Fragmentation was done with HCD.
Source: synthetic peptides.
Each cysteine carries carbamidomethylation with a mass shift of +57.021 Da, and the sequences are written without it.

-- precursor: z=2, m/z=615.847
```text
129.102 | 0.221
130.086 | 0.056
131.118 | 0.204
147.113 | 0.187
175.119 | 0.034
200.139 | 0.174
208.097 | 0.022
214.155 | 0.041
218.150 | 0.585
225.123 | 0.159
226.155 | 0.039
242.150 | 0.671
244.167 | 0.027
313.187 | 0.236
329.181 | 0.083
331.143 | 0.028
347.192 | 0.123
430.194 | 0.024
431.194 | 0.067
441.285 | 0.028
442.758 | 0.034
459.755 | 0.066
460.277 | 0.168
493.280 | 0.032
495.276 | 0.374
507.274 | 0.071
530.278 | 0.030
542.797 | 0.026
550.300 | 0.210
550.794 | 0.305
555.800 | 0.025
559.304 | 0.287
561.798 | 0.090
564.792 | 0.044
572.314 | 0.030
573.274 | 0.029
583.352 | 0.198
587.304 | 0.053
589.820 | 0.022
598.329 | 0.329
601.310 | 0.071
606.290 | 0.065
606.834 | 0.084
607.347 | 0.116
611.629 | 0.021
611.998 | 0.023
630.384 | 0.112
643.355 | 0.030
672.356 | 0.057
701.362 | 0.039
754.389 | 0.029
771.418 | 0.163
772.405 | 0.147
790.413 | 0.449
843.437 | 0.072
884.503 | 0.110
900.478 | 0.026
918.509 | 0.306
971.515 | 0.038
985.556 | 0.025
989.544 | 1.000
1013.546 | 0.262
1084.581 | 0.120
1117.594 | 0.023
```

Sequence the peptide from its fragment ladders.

A neutral mass of 1229.679 Da follows from the precursor at m/z 615.847 with charge 2+.

y series, C-terminal residue first, counted from water plus a proton (19.018):
y1 147.113: +128.095 = K
y2 218.150: +71.037 = A
y3 347.192: +129.042 = E
y4 460.277: +113.085 = L/I
y6 630.384: +170.107 = a gap that could be A + V, or G + L/I
y7 790.413: +160.029 = C(+57.02)
y8 918.509: +128.096 = K
y9 989.544: +71.035 = A
y10 1117.594: +128.050 = Q
Subtract the last y ion from the whole peptide (MH+): 113.09 = L/I

The b-ion series, read from the N-terminus, with a start of 1.007 (one proton):
b2 242.150: +241.143 = a gap that could be L/I + Q
b3 313.187: +71.037 = A
b4 441.285: +128.098 = K
b5 601.310: +160.025 = C(+57.02)
b6 672.356: +71.046 = A
b7 771.418: +99.062 = V
b8 884.503: +113.085 = L/I
b9 1013.546: +129.043 = E
b10 1084.581: +71.035 = A
MH+ minus water minus the last b ion: 128.10 = K

Sequence matched: LQAKCAVLEAK (theoretical mass 1229.680 Da). Note that the steps do not separate L from I.

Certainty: almost certain, 99%
Ion assignments:
  129.102 y1-H2O
  130.086 y1-NH3
  147.113 y1
  200.139 y2-H2O
  214.155 a2
  218.150 y2
  225.123 b2-NH3
  242.150 b2
  313.187 b3
  329.181 y3-H2O
  331.143 internal CAV
  347.192 y3
  441.285 b4
  442.758 b8++
  459.755 y8++
  460.277 y4
  495.276 y9++
  507.274 b9++
  542.797 b10++
  550.300 y10-H2O++
  550.794 y10-NH3++
  559.304 y10++
  601.310 b5
  630.384 y6
  672.356 b6
  754.389 b7-NH3
  771.418 b7
  772.405 y7-H2O
  790.413 y7
  884.503 b8
  918.509 y8
  985.556 a9
  989.544 y9
  1013.546 b9
  1084.581 b10
  1117.594 y10